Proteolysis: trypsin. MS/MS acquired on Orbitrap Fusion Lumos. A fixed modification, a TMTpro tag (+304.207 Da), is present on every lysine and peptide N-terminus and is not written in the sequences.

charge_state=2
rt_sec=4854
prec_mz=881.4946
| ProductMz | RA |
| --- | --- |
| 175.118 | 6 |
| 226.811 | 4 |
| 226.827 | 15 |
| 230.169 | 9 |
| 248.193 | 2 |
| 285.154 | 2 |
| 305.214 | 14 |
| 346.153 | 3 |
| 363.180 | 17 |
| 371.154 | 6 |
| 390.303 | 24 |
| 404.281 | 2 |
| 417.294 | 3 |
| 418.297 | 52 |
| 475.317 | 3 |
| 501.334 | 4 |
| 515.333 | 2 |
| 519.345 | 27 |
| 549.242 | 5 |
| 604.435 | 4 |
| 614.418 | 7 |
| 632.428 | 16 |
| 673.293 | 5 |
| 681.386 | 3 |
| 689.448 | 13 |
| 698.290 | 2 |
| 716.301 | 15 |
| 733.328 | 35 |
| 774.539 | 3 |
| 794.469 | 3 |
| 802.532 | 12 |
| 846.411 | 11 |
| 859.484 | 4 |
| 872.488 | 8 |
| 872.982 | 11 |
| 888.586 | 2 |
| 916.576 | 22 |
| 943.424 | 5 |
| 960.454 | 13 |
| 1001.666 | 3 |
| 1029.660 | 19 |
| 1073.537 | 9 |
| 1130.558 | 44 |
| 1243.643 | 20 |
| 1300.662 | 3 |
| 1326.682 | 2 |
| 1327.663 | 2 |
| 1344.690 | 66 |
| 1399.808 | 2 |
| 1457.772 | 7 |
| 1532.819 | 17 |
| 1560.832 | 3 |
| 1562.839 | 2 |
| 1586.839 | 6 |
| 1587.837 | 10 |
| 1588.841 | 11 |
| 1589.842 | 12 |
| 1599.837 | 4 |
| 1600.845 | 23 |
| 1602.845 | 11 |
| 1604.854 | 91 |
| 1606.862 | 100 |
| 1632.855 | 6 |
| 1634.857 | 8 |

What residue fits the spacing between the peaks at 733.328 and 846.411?
They sit 113.083 apart, and that matches leucine or isoleucine (L/I) (residue mass 113.084).

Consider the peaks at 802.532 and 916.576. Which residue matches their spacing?
The gap amounts to 114.044; the matching residue is asparagine (N) at residue mass 114.043.

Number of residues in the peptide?
Peptide length = 14 residues.

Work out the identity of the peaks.
175.118 [y1 +R]; 363.180 [y3 +MG]; 549.242 [y5 +GE]; 733.328 [y7 +PS]; 846.411 [y8 +L]; 960.454 [y9 +N]; 1073.537 [y10 +L]; 1130.558 [y11 +G]; 1243.643 [y12 +I]; 1344.690 [y13 +T]; 418.297 [b1 +I]; 519.345 [b2 +T]; 632.428 [b3 +I]; 689.448 [b4 +G]; 802.532 [b5 +L]; 916.576 [b6 +N]; 1029.660 [b7 +L]; 1399.808 [b11]; 346.153 [y3-NH3]; 716.301 [y7-NH3]; 943.424 [y9-NH3]; 1326.682 [y13-H2O]; 1327.663 [y13-NH3]; 501.334 [b2-H2O]; 614.418 [b3-H2O]; 390.303 [a1]; 604.435 [a3]; 774.539 [a5]; 888.586 [a6]; 1001.666 [a7]; 872.488 [precursor-H2O 2+]; 872.982 [precursor-NH3 2+]; 285.154 [int GLN]; 371.154 [int PSGE]; 305.214 [intact tag]

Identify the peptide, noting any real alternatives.
* ITIGLNLPSGEMGR - confident, 99%

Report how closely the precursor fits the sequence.
We calculate m/z 881.4962, so the error is -1.9 ppm.